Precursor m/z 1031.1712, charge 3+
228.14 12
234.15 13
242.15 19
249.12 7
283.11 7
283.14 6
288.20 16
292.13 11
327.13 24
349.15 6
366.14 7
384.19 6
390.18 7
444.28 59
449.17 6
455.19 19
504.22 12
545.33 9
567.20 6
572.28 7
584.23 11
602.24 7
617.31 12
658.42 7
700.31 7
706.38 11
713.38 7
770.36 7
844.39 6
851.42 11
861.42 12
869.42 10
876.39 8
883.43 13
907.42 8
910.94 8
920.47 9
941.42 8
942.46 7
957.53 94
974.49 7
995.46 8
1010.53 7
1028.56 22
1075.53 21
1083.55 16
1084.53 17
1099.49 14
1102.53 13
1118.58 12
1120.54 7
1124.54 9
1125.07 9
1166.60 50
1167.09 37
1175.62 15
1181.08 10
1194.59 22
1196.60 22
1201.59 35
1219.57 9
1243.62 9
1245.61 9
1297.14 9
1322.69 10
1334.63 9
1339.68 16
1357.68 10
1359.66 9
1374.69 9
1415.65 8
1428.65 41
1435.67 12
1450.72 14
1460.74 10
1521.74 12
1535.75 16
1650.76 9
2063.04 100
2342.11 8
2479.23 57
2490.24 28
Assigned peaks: 2063.04: y18, 957.53: y9, 444.28: y4, 2490.24: y22, 327.13: b3-H2O, 1028.56: y10, 1075.53: y19 2+, 455.19: b5-H2O, 1175.62: y11, 234.15: y2, 584.23: b6-H2O, 1322.69: y12, 1245.61: y22 2+, 545.33: y5, 1125.07: y20 2+, 876.39: b16-H2O 2+, 942.46: b9, 602.24: b6, 974.49: y17 2+, 658.42: y6
Top candidate: ETNAGELQVSDGH(cam)FVQFFAPSDLTPLSK, probability 0.35; or something else, probability 0.65
Measured neutral mass: 3090.492 Da

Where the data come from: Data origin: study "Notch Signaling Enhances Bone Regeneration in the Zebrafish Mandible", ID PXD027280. The sample derives from Danio rerio. The sample: material: regenerating mandible tissue. The proteins had been digested by trypsin. Data acquired on Q Exactive HF. These are deconvoluted peaks, so an ion of higher charge, the precursor included, can appear at its 1+ m/z.